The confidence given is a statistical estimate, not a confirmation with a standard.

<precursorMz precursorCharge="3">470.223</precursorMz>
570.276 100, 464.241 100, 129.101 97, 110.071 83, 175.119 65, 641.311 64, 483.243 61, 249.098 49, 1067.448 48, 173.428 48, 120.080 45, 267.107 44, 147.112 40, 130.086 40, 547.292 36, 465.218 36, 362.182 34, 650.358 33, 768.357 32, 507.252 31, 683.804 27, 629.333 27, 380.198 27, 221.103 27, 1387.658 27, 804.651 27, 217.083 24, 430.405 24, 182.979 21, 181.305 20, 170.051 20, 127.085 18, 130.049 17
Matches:
1. EHLTSEAASGNHR: 99%
Elemental formula: C56H89N21O22
Calculated mass: 1407.6491 Da
Bonds covered: 6 of 12
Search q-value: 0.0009
Protein: Uveal autoantigen with coiled-coil domains and ankyrin repeats (UACA, Q9BZF9)
Location: 525-537
Order taken from the database: E1-H2, T4-A7, G10-H12
Annotated peaks: 110.071 (imm(H)), 175.119 (y1), 217.083 (internal SE), 249.098 (b2-H2O), 267.107 (b2), 362.182 (b3-H2O), 380.198 (b3), 483.243 (y4), 570.276 (y5), 641.311 (y6), 768.357 (b7)

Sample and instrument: This sample is of Homo sapiens origin. The peptides come from proteins digested with trypsin. The spectra come from Orbitrap Fusion, and fragmentation was by HCD.